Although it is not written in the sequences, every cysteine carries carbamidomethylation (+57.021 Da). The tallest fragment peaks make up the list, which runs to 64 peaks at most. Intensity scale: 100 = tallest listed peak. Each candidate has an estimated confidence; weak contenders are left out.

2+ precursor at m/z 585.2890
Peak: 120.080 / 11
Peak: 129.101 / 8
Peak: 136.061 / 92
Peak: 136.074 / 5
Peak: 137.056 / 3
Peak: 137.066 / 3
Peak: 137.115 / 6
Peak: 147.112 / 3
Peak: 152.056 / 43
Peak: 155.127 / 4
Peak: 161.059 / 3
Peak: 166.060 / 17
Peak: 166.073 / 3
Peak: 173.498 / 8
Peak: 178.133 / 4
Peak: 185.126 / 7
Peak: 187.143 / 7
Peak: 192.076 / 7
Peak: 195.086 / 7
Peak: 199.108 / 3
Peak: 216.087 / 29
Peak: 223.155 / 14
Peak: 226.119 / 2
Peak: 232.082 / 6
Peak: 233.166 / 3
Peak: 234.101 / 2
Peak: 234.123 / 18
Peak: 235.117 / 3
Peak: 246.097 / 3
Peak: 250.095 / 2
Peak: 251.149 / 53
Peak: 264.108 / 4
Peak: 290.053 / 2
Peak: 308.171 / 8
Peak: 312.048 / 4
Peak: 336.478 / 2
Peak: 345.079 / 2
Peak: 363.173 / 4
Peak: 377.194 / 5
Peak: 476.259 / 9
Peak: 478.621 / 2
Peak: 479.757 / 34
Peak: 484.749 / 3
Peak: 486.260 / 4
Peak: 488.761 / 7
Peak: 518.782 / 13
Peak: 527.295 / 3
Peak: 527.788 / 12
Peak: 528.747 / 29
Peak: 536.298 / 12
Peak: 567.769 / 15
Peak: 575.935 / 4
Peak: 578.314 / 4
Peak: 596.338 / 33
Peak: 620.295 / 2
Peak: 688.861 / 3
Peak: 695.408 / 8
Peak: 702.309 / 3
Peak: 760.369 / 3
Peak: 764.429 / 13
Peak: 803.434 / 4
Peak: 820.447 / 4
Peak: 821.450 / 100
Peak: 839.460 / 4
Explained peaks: y1 at 185.13, y5 at 596.34, y6 at 695.41, y9^2 at 528.75, b2 at 251.15, b3 at 308.17, y7-98 at 764.43, y8-98 at 821.45, y9-98^2 at 479.76, b4-98 at 377.19, b5-98 at 476.26, a2 at 223.16, prec-98^2 at 536.30, internal HG at 195.09
Best hit: LHGS[+79.9663]VPNLSR[+10.0083]
Estimated confidence: secure, 99%
Alternatives: none found
Modifications: phosphorylation on S4 and a heavy SILAC label on R10
Elemental formula: C40[13C]6H79N12[15N]4O17P
Precursor error: +0.4 ppm
Bonds covered: 6 of 9
Protein: Oxysterol-binding protein-related protein 7 (OSBPL7, Q9BZF2)
Location: 269-278
Precursor neutral mass: 1168.563 Da

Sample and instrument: This one is from Homo sapiens. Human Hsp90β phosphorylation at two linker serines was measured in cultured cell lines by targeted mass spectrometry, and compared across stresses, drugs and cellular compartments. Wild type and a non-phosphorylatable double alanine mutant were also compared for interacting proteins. The measurements were made on Orbitrap Fusion.